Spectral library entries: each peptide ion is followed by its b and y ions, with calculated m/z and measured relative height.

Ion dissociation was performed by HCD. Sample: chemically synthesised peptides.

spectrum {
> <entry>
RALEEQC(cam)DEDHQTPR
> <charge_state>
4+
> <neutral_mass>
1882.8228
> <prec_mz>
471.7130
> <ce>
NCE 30
175.1190  11.5 [y1] / 228.1455  38.7 [b2] / 272.1717  27.8 [y2] / 300.1610  6.1 [b5 2+] / 319.6721  18.9 [y5 2+] / 341.2296  82.9 [b3] / 377.1855  14.8 [y6 2+] / 386.4929  5.9 [y9 3+] / 441.7068  16.8 [y7 2+] / 444.2056  2.1 [b7 2+] /
470.2722  98.3 [b4] / 499.2203  67.5 [y8 2+] / 501.2780  31.6 [y4] / 579.2357  100.0 [y9 2+] / 599.3148  56.6 [b5] / 638.3369  22.3 [y5] / 643.2650  6.3 [y10 2+] / 707.7863  4.2 [y11 2+] / 727.3734  12.7 [b6] / 753.3638  11.3 [y6] /
882.4064  7.6 [y7] / 997.4333  4.2 [y8]
}

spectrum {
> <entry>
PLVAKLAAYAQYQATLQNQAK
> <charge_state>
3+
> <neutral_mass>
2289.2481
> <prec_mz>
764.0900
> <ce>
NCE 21
147.1128  15.6 [y1] / 211.1441  23.4 [b2] / 218.1499  14.9 [y2] / 310.2125  26.0 [b3] / 346.2085  9.3 [y3] / 381.2496  8.6 [b4] / 401.7245  3.6 [y7 2+] / 437.2431  6.4 [y8 2+] / 460.2514  38.8 [y4] / 464.2867  9.0 [b9 2+] /
499.8053  14.5 [b10 2+] / 501.2724  20.4 [y9 2+] / 509.3446  4.9 [b5] / 563.8346  86.7 [b11 2+] / 582.8040  42.5 [y10 2+] / 588.3100  52.5 [y5] / 622.4286  6.3 [b6] / 645.3663  51.6 [b12 2+] / 646.8333  15.6 [y11 2+] / 682.3519  12.0 [y12 2+] /
693.4658  17.7 [b7] / 701.3940  53.1 [y6] / 709.3956  85.7 [b13 2+] / 744.9141  59.5 [b14 2+] / 795.4379  23.0 [b15 2+] / 799.4021  7.4 [y14 2+] / 802.4418  91.5 [y7] / 851.9800  9.8 [b16 2+] / 873.4789  100.0 [y8] / 916.0093  11.0 [b17 2+] /
927.5662  23.9 [b9] / 955.5101  49.1 [y17 2+] / 973.0307  5.9 [b18 2+] / 991.0287  4.9 [y18 2+] / 998.6033  19.0 [b10] / 1001.5374  52.5 [y9] / 1037.0601  6.3 [b19 2+] / 1040.5629  11.0 [y19 2+] / 1072.5786  4.7 [b20 2+] / 1097.1050  2.9 [y20 2+] /
1126.6619  29.7 [b11] / 1164.6007  28.8 [y10] / 1289.7252  11.1 [b12] / 1292.6593  6.5 [y11] / 1363.6964  2.8 [y12]
}

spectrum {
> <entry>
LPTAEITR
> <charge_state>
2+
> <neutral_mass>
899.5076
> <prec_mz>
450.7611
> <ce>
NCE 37
175.1190  72.3 [y1] / 211.1441  15.6 [b2] / 389.2507  13.2 [y3] / 394.2191  20.2 [y7 2+] / 518.2933  22.5 [y4] / 589.3304  61.8 [y5] / 690.3781  100.0 [y6] / 787.4308  26.3 [y7]
}